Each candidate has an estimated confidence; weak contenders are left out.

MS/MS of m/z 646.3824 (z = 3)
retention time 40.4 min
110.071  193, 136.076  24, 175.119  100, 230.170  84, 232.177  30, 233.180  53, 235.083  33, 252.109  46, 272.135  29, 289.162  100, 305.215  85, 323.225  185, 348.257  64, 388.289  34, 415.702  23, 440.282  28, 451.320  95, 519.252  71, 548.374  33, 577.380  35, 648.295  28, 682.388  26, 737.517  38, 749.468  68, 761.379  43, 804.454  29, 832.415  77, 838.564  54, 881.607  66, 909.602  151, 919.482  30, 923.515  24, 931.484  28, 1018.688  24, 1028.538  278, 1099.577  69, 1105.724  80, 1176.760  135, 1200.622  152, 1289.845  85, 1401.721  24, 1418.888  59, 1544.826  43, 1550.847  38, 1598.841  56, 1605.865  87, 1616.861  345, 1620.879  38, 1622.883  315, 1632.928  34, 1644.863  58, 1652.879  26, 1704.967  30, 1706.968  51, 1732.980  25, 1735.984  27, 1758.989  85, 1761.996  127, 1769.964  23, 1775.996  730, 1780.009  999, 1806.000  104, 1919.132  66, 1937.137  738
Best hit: (tmtpro)-K(tmtpro)TAPVALETENR
Reliability: 0.99
Modified residues: a TMTpro tag on the N-terminus and a TMTpro tag on K1; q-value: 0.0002; Protein: Synaptotagmin-like protein 2 (Sytl2, A0A8I6AM63); Neutral mass: 1936.125 Da
Fragment matches:
175.12 → y1
272.14 → y2-NH3
289.16 → y2
305.22 → tag ion
519.25 → y4
648.30 → y5
737.52 → b1
761.38 → y6
832.42 → y7
838.56 → b2
881.61 → a3
909.60 → b3
931.48 → y8
1028.54 → y9
1099.58 → y10
1105.72 → b5
1176.76 → b6
1200.62 → y11
1289.85 → b7
1418.89 → b8
1937.14 → p

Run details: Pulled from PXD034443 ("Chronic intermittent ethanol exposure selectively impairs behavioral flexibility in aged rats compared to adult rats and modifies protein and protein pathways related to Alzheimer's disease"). Sample organism: Rattus norvegicus. Sample conditions: material: hippocampus; time: aged (70 weeks old at start); tmt mix: ethanol gavage and water gavage rats; fraction: 6. Proteolysis was carried out with trypsin. The instrument in this experiment was Q Exactive HF.